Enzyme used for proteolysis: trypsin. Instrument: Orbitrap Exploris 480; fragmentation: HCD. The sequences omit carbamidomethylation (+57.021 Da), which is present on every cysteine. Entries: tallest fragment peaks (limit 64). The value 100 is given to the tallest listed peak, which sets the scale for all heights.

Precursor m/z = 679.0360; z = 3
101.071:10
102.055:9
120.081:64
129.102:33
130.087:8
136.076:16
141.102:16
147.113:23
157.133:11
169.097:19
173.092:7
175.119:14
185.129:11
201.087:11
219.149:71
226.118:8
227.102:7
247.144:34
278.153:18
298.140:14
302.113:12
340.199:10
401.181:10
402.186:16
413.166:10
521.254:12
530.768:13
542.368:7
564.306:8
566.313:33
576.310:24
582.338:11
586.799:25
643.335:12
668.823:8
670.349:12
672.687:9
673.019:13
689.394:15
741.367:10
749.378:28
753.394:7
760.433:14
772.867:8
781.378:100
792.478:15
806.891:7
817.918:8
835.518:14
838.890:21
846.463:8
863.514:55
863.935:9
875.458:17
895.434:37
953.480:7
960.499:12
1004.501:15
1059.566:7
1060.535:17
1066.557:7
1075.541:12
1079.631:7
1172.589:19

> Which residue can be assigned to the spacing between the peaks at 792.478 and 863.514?
The spacing comes out at 71.036. That corresponds to alanine (A), residue mass 71.037.

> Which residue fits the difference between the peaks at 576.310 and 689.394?
The observed gap, 113.084, agrees with the residue mass of leucine or isoleucine (L/I), 113.084.

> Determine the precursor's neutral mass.
Result 2034.086 Da; calc: (m/z − 1.00728) × 3.

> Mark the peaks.
ion	m/z
a1	101.071
imm. E	102.055
y1	175.119
internal PAE	298.140
b6(2+)	340.199
internal PAED	413.166
y5	576.310
b5	582.338
y11(2+)	586.799
y13-NH3(2+)	670.349
y6	689.394
y7	760.433
b7	792.478
a8	835.518
b8	863.514
y8	875.458
y9	1004.501
y10	1075.541
y11	1172.589

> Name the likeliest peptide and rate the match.
QSRPLPLAPAEDAISQSVR
Probability correct: 99%

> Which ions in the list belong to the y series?
y1, y5, y6, y7, y8, y9, y10 and y11.

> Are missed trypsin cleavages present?
None.

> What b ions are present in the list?
b5, b6, b7 and b8.